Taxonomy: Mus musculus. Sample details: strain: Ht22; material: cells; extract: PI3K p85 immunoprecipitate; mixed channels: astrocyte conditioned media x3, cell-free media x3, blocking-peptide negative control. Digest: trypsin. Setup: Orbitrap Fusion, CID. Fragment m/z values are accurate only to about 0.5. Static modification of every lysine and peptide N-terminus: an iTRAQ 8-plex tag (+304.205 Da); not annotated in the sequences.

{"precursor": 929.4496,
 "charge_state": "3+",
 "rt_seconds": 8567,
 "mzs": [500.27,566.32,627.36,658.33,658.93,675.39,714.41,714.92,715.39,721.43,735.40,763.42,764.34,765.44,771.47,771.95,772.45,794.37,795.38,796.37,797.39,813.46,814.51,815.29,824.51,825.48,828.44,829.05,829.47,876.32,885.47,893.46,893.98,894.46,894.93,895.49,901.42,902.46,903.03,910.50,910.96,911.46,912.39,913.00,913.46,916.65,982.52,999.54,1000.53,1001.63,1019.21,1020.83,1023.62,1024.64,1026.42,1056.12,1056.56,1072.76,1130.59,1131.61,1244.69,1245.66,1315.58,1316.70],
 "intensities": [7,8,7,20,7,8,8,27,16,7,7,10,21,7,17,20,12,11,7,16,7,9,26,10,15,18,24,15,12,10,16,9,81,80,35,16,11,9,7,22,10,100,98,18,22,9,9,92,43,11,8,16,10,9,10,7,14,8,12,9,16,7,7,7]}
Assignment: EQQN[+0.9840]AFYEILNMPNLNEEQR isolated at M+1
Probability: 65%
Runners-up: EQQ[+0.9840]NAFYEILNMPNLNEEQR isolated at M+1 10%
Assignments, assuming the first: 999.54 = y8 or b14(2+), 893.98 = b12(2+), 828.44 = b11(2+), 658.33 = y5-NH3 or b8(2+), 771.47 = b10(2+) or y6-NH3, 1244.69 = y10, 1130.59 = y9, 1023.62 = b6, 876.32 = b5, 1131.61 = y9 M+1, 675.39 = y5, 1315.58 = b8, 1316.70 = b8 M+1, 500.27 = y8(2+), 1245.66 = y10 M+1, 1056.12 = b15(2+)